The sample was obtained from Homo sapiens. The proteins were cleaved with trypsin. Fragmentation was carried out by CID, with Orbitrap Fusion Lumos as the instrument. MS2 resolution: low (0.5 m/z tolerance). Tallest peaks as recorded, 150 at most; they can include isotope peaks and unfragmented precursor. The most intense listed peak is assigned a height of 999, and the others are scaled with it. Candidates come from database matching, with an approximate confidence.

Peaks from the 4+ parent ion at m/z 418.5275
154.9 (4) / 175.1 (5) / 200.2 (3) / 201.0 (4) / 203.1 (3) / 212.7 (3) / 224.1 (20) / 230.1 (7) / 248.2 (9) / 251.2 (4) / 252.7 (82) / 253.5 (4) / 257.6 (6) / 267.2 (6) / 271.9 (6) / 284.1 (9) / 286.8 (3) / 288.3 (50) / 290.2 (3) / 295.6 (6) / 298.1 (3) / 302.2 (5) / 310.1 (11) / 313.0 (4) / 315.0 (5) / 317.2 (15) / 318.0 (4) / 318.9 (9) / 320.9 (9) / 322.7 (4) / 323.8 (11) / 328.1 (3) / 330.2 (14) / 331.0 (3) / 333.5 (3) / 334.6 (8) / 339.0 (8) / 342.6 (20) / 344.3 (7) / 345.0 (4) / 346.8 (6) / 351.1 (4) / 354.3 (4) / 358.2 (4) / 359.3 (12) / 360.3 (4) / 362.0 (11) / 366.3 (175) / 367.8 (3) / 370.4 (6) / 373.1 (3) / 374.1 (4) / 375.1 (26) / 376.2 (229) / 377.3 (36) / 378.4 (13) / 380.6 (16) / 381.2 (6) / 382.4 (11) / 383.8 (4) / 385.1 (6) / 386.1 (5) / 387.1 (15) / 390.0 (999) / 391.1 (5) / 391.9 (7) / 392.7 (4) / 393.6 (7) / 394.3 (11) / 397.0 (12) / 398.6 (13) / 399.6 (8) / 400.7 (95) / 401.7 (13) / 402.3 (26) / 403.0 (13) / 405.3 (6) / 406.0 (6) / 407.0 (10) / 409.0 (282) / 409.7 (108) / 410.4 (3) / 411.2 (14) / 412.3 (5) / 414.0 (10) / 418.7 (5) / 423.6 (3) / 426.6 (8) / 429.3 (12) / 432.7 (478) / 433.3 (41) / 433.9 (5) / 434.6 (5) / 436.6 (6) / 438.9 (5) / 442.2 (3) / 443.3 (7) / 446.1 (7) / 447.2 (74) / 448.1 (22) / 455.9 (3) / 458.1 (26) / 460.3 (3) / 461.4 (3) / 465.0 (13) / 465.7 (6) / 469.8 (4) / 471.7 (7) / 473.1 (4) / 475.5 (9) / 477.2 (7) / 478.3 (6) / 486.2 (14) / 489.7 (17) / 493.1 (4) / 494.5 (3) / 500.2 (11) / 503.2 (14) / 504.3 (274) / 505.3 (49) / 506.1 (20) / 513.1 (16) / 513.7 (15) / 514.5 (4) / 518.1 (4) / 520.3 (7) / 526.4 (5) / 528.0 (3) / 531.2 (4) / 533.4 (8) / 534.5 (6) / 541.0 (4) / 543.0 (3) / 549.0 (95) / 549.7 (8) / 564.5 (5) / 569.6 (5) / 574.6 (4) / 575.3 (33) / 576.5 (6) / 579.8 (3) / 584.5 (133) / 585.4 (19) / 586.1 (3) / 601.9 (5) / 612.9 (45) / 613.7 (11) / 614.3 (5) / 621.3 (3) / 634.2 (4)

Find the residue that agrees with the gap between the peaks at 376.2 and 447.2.
The observed gap, 71.0, agrees with the residue mass of alanine (A), 71.0.

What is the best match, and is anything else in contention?
AK(tmt)K(tmt)PAAAAGAK(tmt)
Reliability: 0.99
Also possible: n/a

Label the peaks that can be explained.
| m/z | ion |
|---|---|
| 224.1 | y2++ |
| 252.7 | y3++ |
| 288.3 | y4++ |
| 366.3 | b7+++ |
| 376.2 | y1 |
| 377.3 | y1 M+1 |
| 390.0 | b8+++ |
| 409.0 | b9+++ |
| 432.7 | b10+++ |
| 447.2 | y2 |
| 448.1 | y2 M+1 |
| 504.3 | y3 |
| 505.3 | y3 M+1 |
| 549.0 | b7++ |
| 575.3 | y4 |
| 584.5 | b8++ |